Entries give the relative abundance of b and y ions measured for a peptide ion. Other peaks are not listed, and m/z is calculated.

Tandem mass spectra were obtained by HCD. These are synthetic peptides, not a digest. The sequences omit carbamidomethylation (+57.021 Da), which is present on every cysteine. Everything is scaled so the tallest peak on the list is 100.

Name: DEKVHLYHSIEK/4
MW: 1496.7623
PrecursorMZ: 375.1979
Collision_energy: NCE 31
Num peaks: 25
147.11 89 y1
238.64 20 y4++
245.08 11 b2
276.16 60 y2
297.16 12 y7+++
307.17 30 y5++
342.85 10 y8+++
361.70 13 b6++
375.87 26 y9+++
388.70 34 y6++
389.24 24 y3
418.57 24 y10+++
445.24 57 y7++
461.59 16 y11+++
472.24 29 b4
476.27 100 y4
511.76 20 b8++
513.77 50 y8++
555.27 12 b9++
563.31 30 y9++
609.30 19 b5
613.33 40 y5
627.35 11 y10++
776.39 30 y6
889.48 13 y7

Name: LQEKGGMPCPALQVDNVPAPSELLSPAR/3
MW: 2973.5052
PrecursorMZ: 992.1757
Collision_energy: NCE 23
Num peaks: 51
175.12 1 y1
242.15 4 b2
343.21 3 y3
371.19 2 b3
430.24 5 y4
485.27 10 y9++
499.29 1 b4
501.23 1 b9++
520.79 1 y10++
543.32 3 y5
549.76 1 b10++
569.32 19 y11++
585.28 5 b11++
613.33 1 b6
618.85 1 y12++
641.82 3 b12++
656.41 2 y6
705.85 5 b13++
744.37 11 b7
755.38 3 b14++
782.92 1 y15++
785.45 1 y7
812.89 3 b15++
841.42 1 b8
869.92 6 b16++
872.48 1 y8
919.45 29 b17++
967.98 1 b18++
969.54 13 y9
987.54 1 y19++
1001.45 7 b9
1003.50 2 b19++
1040.57 3 y10
1095.54 3 b21++
1116.08 2 y21++
1137.63 100 y11
1169.54 5 b11
1216.60 1 b23++
1236.69 3 y12
1273.14 1 b24++
1282.63 5 b12
1350.74 3 y13
1367.19 1 y26++
1410.69 2 b13
1465.76 6 y14
1509.76 1 b14
1564.83 2 y15
1624.78 1 b15
1692.89 1 y16
1738.83 1 b16
1837.89 4 b17

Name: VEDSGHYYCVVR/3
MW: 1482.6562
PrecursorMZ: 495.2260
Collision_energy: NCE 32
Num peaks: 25
175.12 24 y1
229.12 26 b2
267.15 1 y4++
274.19 9 y2
313.13 1 b6++
344.15 2 b3
373.26 10 y3
394.66 1 b7++
430.21 1 y6++
498.74 54 y7++
527.25 20 y8++
533.29 32 y4
570.77 47 y9++
625.26 2 b6
628.28 78 y10++
692.80 63 y11++
696.35 76 y5
788.32 1 b7
859.41 100 y6
996.47 8 y7
1053.49 6 y8
1111.41 2 b9
1140.53 3 y9
1210.48 1 b10
1255.55 1 y10

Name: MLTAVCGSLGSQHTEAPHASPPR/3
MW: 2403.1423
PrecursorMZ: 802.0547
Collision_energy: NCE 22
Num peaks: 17
245.13 12 b2
346.18 4 b3
369.22 3 y3
416.72 4 y8++
417.22 13 b4
516.29 18 b5
676.32 4 b6
707.84 9 y13++
736.36 26 y14++
792.90 23 y15++
836.41 11 y16++
864.92 39 y17++
944.94 100 y18++
994.47 36 y19++
1018.47 3 b20++
1029.99 27 y20++
1080.52 45 y21++

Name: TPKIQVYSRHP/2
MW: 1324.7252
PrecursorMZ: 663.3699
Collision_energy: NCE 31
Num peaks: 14
116.07 44 y1
199.11 21 b2
253.13 29 y2
327.20 40 b3
440.29 49 b4
537.31 27 b9++
564.32 82 y9++
605.84 50 b10++
612.85 39 y10++
659.33 38 y5
758.39 36 y6
886.45 100 y7
999.54 60 y8
1127.63 27 y9

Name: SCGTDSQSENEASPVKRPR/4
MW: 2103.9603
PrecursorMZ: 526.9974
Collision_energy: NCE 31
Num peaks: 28
175.12 2 y1
248.07 22 b2
272.17 4 y2
305.09 3 b3
376.75 11 y6++
385.22 2 y10+++
406.14 6 b4
420.26 19 y7++
455.78 52 y8++
457.24 2 y12+++
520.30 33 y9++
521.17 16 b5
528.94 1 y14+++
567.28 1 y15+++
577.33 100 y10++
600.97 1 y16+++
608.20 7 b6
619.97 2 y17+++
641.85 35 y11++
685.36 79 y12++
736.26 5 b7
749.39 5 y13++
752.49 3 y6
792.91 6 y14++
823.29 3 b8
839.52 1 y7
850.42 7 y15++
952.33 1 b9

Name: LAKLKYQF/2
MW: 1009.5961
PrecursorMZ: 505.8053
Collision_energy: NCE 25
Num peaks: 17
166.09 16 y1
185.13 26 b2
294.14 7 y2
313.22 8 b3
359.24 1 b6++
413.74 100 y6++
423.27 22 b7++
426.31 16 b4
449.26 57 y7++
457.21 8 y3
554.40 6 b5
585.30 16 y4
698.39 36 y5
717.47 5 b6
826.48 34 y6
845.52 6 b7
897.52 13 y7

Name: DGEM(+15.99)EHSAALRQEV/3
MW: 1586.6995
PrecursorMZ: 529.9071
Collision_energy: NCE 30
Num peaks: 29
118.09 31 y1
173.06 34 b2
247.13 1 y2
302.10 17 b3
322.69 2 y5++
358.12 4 b6++
358.21 3 y6++
375.19 2 y3
401.64 6 b7++
437.16 3 b8++
449.13 3 b4
472.67 2 b9++
505.77 27 y9++
531.29 30 y4
570.29 17 y10++
607.27 5 b11++
643.81 100 y11++
644.37 25 y5
671.30 3 b12++
708.33 41 y12++
715.24 3 b6
715.41 46 y6
735.82 17 b13++
736.84 35 y13++
786.45 21 y7
873.30 2 b8
873.48 27 y8
944.34 3 b9
1010.54 3 y9

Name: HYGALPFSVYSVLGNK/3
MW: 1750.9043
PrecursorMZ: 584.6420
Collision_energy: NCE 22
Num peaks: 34
147.11 3 y1
261.16 4 y2
271.64 1 b5++
301.13 1 b2
318.18 20 y3
320.17 37 b6++
390.72 20 y7++
393.70 8 b7++
429.19 3 b4
431.26 17 y4
437.22 19 b8++
440.25 8 y8++
483.77 6 y9++
486.75 10 b9++
530.33 17 y5
542.27 61 b5
568.28 12 b10++
605.83 18 y11++
611.80 9 b11++
617.36 51 y6
639.32 1 b6
661.33 3 b12++
717.87 4 b13++
746.39 1 b14++
780.43 100 y7
786.39 23 b7
873.43 26 b8
879.49 17 y8
966.53 27 y9
972.49 30 b9
1113.59 5 y10
1135.56 2 b10
1222.59 1 b11
1321.66 2 b12

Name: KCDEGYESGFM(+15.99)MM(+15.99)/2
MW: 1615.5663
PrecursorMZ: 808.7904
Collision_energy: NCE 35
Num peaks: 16
166.05 68 y1
289.13 11 b2
297.09 100 y2
404.16 15 b3
444.13 58 y3
513.70 4 b9++
533.20 12 b4
587.23 10 b10++
590.22 7 b5
591.20 6 y4
660.75 7 b11++
753.29 26 b6
882.33 18 b7
969.36 9 b8
1026.38 33 b9
1173.45 28 b10